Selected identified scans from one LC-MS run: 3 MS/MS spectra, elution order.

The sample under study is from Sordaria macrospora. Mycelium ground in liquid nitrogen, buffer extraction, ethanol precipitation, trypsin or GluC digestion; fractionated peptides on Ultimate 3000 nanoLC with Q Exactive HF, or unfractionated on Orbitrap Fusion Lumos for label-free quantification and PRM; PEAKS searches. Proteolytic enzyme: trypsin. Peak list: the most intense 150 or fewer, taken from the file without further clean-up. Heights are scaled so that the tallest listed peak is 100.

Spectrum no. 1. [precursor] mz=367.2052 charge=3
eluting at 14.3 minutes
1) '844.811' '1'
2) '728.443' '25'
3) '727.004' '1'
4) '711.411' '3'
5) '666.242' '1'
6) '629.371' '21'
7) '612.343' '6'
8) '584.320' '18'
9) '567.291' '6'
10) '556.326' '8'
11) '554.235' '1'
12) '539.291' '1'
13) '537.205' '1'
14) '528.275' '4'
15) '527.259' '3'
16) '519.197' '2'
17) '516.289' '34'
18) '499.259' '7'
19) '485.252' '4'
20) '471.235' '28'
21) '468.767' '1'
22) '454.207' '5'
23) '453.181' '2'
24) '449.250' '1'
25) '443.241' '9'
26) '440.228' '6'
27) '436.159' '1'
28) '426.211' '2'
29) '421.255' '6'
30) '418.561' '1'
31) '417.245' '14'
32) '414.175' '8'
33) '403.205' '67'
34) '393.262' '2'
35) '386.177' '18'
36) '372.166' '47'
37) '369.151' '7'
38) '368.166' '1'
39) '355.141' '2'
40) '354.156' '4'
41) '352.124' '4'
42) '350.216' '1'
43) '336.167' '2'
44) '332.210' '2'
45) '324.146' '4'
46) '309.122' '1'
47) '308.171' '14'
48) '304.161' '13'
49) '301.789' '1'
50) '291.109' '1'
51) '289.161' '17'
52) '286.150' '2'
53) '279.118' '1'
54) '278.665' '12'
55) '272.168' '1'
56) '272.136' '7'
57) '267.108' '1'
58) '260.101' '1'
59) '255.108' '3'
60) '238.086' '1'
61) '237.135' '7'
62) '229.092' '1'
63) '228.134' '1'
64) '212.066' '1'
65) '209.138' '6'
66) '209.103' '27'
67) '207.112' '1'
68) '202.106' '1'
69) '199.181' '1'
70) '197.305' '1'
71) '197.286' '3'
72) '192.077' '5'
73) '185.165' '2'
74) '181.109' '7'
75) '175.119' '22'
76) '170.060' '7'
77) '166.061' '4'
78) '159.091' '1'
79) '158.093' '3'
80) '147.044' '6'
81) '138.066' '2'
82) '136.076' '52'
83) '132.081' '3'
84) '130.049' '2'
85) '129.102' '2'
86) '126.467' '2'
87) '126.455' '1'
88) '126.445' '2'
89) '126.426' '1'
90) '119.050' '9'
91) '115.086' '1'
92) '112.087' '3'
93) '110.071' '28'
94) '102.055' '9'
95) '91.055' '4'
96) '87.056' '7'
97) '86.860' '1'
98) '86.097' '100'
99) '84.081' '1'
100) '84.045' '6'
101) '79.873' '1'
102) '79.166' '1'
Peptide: YAHVLLNNR
Confidence: confident, 99%
Monoisotopic mass: 1098.5934 Da
Bond coverage: 7 of 8
Fragment matches: imm(L/I) (86.097) | imm(N) (87.056) | imm(H) (110.071) | imm(R-NH3) (112.087) | imm(Y) (136.076) | y1-NH3 (158.093) | y1 (175.119) | int. AH-CO (181.109) | y3++ (202.106) | a2 (207.112) | int. AH (209.103) | int. HV-CO (209.138) | int. LN (228.134) | int. NN (229.092) | int. HV (237.135) | y2-NH3 (272.136) | y2 (289.161) | int. AHV (308.171) | int. HVL (350.216) | b3-H2O (354.156) | b3 (372.166) | y3-NH3 (386.177) | y3 (403.205) | int. AHVL (421.255) | a4 (443.241) | y8++ (468.767) | b4 (471.235) | y4-NH3 (499.259) | y4 (516.289) | a5 (556.326) | b5 (584.320) | y5-NH3 (612.343) | y5 (629.371) | y6-NH3 (711.411) | y6 (728.443)

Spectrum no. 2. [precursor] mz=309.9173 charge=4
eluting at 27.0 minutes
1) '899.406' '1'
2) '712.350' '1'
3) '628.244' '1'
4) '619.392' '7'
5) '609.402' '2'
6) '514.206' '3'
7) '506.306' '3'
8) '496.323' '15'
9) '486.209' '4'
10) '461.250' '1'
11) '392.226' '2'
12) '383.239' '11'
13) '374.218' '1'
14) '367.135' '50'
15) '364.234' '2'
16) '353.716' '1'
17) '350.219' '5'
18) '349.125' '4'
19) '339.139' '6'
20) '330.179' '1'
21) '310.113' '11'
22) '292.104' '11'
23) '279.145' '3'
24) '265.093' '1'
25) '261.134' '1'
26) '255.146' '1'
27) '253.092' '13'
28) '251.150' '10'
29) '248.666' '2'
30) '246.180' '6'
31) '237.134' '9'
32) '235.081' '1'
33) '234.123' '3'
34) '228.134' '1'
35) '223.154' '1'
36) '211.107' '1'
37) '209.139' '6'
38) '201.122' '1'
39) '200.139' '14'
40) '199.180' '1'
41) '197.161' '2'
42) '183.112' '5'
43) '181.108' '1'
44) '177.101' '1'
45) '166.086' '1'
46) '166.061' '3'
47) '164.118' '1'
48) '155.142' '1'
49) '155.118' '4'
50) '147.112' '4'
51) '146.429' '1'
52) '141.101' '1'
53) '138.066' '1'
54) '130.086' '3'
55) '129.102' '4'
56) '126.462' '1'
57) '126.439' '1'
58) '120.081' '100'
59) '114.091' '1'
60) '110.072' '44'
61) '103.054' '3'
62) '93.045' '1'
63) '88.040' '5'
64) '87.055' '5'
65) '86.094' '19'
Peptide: HDGGFNIIHVK
Confidence: confident, 99%
Monoisotopic mass: 1235.6411 Da
Bond coverage: 8 of 10
Fragment matches: imm(L/I) (86.094) | imm(N) (87.055) | imm(D) (88.040) | imm(H) (110.072) | imm(F) (120.081) | y1-H2O (129.102) | y1-NH3 (130.086) | y1 (147.112) | int. NI-CO (200.139) | int. HV-CO (209.139) | int. IH-CO (223.154) | int. NI (228.134) | b2-H2O (235.081) | int. HV (237.134) | y2 (246.180) | y4++ (248.666) | int. IH (251.150) | b2 (253.092) | b3-H2O (292.104) | a4 (339.139) | b4-H2O (349.125) | int. IHV (350.219) | y6-NH3++ (353.716) | int. IIH (364.234) | b4 (367.135) | y3 (383.239) | a5 (486.209) | y4 (496.323) | b5 (514.206) | y5 (609.402) | b6 (628.244)

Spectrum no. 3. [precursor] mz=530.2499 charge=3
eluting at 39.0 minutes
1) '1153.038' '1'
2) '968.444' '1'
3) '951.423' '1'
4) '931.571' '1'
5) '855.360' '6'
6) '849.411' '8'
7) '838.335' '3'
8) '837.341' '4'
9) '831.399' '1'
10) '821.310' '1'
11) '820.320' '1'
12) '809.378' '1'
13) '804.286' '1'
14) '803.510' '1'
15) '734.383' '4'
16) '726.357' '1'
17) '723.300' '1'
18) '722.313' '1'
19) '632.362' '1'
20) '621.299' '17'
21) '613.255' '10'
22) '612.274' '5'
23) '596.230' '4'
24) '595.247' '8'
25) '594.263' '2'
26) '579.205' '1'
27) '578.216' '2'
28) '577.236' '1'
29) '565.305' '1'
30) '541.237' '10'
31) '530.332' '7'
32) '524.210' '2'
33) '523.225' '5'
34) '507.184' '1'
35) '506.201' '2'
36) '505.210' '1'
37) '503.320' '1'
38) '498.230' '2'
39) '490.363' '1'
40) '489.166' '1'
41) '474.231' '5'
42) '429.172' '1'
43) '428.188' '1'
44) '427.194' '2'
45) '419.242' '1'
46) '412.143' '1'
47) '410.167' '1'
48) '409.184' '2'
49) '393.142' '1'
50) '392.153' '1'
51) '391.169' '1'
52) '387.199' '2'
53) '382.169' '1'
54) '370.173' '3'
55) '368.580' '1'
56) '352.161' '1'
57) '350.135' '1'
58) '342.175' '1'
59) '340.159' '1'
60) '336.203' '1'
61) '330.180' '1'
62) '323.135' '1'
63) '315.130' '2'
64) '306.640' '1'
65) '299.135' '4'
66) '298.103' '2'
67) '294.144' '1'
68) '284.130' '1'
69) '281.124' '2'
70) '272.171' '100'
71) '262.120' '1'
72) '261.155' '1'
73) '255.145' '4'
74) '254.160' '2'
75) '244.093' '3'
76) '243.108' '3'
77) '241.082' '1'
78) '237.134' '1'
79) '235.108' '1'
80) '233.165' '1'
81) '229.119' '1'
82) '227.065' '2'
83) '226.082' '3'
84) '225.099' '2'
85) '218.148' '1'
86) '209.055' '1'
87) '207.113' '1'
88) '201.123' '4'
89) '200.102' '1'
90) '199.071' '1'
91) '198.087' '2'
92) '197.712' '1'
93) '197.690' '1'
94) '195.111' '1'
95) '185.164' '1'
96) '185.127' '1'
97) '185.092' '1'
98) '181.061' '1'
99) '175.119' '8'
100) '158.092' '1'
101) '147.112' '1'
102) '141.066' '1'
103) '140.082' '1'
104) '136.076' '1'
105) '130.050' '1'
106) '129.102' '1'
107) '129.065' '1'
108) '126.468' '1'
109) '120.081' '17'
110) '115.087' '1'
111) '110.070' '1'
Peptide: QNPSNAQDLFSDPR
Confidence: confident, 99%
Monoisotopic mass: 1587.7277 Da
Bond coverage: 12 of 13
Fragment matches: imm(F) (120.081) | y1-NH3 (158.092) | y1 (175.119) | int. PS (185.092) | int. AQ (200.102) | int. DL-CO (201.123) | int. FS-CO (207.113) | b2-H2O (225.099) | b2-NH3 (226.082) | int. DL (229.119) | int. FS (235.108) | b2 (243.108) | int. QD (244.093) | y2-H2O (254.160) | y2-NH3 (255.145) | y2 (272.171) | int. NPS-H2O (281.124) | int. NPS (299.135) | int. AQD (315.130) | b3-NH3 (323.135) | b3 (340.159) | int. FSD (350.135) | y3-NH3 (370.173) | y3 (387.199) | b4-H2O (409.184) | b4-NH3 (410.167) | b4 (427.194) | int. NAQD (429.172) | y4 (474.231) | int. PSNAQ (498.230) | b5-H2O (523.225) | b5-NH3 (524.210) | b5 (541.237) | b6-H2O (594.263) | b6-NH3 (595.247) | b6 (612.274) | int. PSNAQD (613.255) | y5 (621.299) | b7-NH3 (723.300) | y6 (734.383) | y7-H2O (831.399) | b8-H2O (837.341) | y7 (849.411) | b8 (855.360) | b9-NH3 (951.423) | b9 (968.444)